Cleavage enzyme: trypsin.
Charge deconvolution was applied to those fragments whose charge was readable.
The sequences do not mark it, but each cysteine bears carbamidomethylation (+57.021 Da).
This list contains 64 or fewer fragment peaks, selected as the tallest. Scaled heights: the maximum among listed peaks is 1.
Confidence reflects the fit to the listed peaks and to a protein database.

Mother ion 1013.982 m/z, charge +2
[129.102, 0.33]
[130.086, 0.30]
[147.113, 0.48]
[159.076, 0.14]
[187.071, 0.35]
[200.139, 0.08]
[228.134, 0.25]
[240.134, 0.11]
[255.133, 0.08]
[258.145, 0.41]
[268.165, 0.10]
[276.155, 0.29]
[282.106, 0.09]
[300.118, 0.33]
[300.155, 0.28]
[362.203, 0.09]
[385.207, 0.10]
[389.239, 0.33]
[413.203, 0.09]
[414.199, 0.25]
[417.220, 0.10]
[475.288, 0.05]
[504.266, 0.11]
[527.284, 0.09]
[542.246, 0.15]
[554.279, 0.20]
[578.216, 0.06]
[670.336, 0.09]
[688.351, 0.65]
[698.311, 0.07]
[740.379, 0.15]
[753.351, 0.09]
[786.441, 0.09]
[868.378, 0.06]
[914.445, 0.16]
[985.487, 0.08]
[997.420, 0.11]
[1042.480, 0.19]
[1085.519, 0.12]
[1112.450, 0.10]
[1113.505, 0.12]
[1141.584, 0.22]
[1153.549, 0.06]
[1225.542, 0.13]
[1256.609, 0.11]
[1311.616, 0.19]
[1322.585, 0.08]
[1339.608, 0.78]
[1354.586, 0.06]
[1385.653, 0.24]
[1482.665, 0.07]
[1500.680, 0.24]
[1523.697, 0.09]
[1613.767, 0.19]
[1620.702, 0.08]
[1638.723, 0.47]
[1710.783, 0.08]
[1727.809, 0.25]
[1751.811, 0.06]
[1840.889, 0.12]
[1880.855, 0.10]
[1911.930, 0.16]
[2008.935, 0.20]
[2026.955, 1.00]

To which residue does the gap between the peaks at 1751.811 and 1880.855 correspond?
Here the gap is 129.044, a match for glutamate (E) with its residue mass of 129.043.

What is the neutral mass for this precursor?
2025.949 Da [(m/z − 1.00728) × 2].

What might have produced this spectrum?
DALNLDEDRAPEPSDLEK
Conf.: confident

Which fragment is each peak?
y1 at 147.113 | y2 at 276.155 | y3 at 389.239 | y4 at 504.266 | y6 at 688.351 | y8 at 914.445 | y9 at 985.487 | y10 at 1141.584 | y11 at 1256.609 | y12 at 1385.653 | y13 at 1500.680 | y14 at 1613.767 | y15 at 1727.809 | y16 at 1840.889 | y17 at 1911.930 | b2 at 187.071 | b3 at 300.155 | b4 at 414.199 | b5 at 527.284 | b9 at 1042.480 | b12 at 1339.608 | b14 at 1523.697 | b15 at 1638.723 | b16 at 1751.811 | b17 at 1880.855 | y1-H2O at 129.102 | y1-NH3 at 130.086 | y2-H2O at 258.145 | y6-H2O at 670.336 | y13-H2O at 1482.665 | y15-NH3 at 1710.783 | b12-NH3 at 1322.585 | b15-H2O at 1620.702 | a2 at 159.076 | a12 at 1311.616 | prec at 2026.955 | int. LN-CO at 200.139 | int. LN at 228.134 | int. PSD-H2O at 282.106 | int. PSD at 300.118 | int. PSDL at 413.203 | int. PSDLE at 542.246

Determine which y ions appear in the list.
y1, y2, y3, y4, y6, y8, y9, y10, y11, y12, y13, y14, y15, y16 and y17.